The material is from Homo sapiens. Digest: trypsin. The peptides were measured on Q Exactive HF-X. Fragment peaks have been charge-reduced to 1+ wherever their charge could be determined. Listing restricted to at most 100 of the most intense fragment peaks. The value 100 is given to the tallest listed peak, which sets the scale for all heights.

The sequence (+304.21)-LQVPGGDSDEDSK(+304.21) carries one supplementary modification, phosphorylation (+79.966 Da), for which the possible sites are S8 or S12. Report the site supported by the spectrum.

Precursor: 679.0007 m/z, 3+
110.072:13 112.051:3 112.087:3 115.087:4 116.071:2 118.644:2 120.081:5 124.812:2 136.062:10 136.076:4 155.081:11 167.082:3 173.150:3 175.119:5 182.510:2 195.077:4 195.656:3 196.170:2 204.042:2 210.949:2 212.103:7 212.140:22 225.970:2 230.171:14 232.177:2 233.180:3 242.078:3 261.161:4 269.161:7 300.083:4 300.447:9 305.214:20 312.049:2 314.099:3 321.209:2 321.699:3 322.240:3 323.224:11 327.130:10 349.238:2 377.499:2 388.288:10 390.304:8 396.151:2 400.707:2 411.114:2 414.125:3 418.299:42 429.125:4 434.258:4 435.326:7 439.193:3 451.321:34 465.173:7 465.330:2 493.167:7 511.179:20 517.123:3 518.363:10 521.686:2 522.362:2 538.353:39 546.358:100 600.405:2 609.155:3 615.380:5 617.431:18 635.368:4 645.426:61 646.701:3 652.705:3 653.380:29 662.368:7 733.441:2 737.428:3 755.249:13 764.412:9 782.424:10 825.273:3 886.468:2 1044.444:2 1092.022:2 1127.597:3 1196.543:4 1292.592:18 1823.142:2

Position of the modification: S8. Written out: (+304.21)-LQVPGGDS(+79.97)DEDSK(+304.21). Localization to S8 is in line with y2 at 538.353, y3 at 653.380 and y4 at 782.424; localization to S12 is not.

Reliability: 0.99
Fragment annotation: 155.081: int. PG; 212.103: int. PGG; 305.214: whole tag; 327.130: int. PGGD; 390.304: a1; 418.299: b1; 451.321: y1; 518.363: a2; 538.353: y2; 546.358: b2; 609.155: int. PGGDS(+79.97)D; 617.431: a3; 635.368: y3-H2O; 645.426: b3; 653.380: y3; 764.412: y4-H2O; 782.424: y4; 1292.592: y10-H3PO4